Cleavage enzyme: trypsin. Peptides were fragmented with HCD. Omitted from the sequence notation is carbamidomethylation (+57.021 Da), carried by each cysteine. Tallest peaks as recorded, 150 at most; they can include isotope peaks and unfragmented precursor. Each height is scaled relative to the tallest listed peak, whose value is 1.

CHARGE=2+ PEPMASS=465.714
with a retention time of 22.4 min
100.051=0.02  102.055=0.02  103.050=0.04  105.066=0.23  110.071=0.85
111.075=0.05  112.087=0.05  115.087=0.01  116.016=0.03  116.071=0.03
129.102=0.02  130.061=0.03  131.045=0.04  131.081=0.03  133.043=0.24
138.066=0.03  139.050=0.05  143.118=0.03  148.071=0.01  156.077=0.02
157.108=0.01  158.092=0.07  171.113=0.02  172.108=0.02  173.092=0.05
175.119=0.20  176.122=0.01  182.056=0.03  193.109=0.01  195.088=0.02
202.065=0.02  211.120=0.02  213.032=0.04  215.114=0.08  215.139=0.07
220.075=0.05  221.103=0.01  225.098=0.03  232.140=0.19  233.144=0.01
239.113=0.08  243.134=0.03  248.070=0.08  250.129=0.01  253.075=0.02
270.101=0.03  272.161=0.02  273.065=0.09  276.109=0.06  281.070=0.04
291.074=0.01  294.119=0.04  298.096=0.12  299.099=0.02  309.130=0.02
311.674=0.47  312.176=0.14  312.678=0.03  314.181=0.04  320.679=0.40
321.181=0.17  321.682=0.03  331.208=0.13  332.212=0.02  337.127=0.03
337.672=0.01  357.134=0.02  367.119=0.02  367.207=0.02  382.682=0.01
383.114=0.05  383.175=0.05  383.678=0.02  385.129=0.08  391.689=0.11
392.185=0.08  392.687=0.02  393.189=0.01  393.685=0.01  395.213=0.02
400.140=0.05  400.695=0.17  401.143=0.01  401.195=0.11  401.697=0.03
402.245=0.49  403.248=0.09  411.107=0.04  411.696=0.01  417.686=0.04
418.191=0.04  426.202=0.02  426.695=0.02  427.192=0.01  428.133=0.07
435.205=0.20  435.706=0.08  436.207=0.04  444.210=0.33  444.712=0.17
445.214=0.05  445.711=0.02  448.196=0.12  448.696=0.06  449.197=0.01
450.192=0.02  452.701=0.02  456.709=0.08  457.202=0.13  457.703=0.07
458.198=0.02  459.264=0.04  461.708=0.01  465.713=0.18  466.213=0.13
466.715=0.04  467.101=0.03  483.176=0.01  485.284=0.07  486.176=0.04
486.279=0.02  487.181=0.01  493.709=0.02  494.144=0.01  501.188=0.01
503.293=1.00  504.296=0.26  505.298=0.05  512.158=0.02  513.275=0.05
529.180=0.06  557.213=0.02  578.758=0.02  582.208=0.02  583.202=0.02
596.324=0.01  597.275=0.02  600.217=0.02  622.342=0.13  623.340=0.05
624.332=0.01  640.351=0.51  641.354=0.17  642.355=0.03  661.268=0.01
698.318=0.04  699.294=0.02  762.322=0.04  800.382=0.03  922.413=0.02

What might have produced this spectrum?
[+43.0058]-SCHTAVGR (confidence 99%)

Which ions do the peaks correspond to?
a1 at 103.050, imm. H at 110.071, imm. H+i at 111.075, imm. R-NH3 at 112.087, b1 at 131.045, imm. C(cam) at 133.043, AV-CO internal at 143.118, y1-H2O at 157.108, y1-NH3 at 158.092, AV internal at 171.113, TA internal at 173.092, y1 at 175.119, y1+i at 176.122, HT-CO internal at 211.120, y2-NH3 at 215.114, HT-H2O internal at 221.103, y2 at 232.140, y2+i at 233.144, HT internal at 239.113, CH-CO internal at 270.101, TAV internal at 272.161, b2-H2O at 273.065, b2 at 291.074, CH internal at 298.096, CH internal+i at 299.099, y6-H2O(2+) at 311.674, y6-H2O(2+)+i at 312.176, y6-H2O(2+)+2i at 312.678, y3-NH3 at 314.181, y6(2+) at 320.679, y6(2+)+i at 321.181, y6(2+)+2i at 321.682, y3 at 331.208, y3+i at 332.212, y7-H2O(2+) at 391.689, y7-NH3(2+) at 392.185, y7-NH3(2+)+i at 392.687, y7-NH3(2+)+2i at 393.189, a3 at 400.140, y7(2+) at 400.695, a3+i at 401.143, y7(2+)+i at 401.195, y7(2+)+2i at 401.697, y4 at 402.245, y4+i at 403.248, b3 at 428.133, parent-H2O(2+) at 456.709, parent-NH3(2+) at 457.202, parent-NH3(2+)+i at 457.703, parent(2+) at 465.713, parent(2+)+i at 466.213, parent(2+)+2i at 466.715, y5-H2O at 485.284, a4 at 501.188, y5 at 503.293, y5+i at 504.296, y5+2i at 505.298, b4 at 529.180, b5-H2O at 582.208, b5 at 600.217, y6-H2O at 622.342, y6-H2O+i at 623.340, y6 at 640.351, y6+i at 641.354, y6+2i at 642.355, b6 at 699.294, y7 at 800.382

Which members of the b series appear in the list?
b1, b2, b3, b4, b5 and b6.

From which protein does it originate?
Serotransferrin (TF, P02787), residues 468 to 475.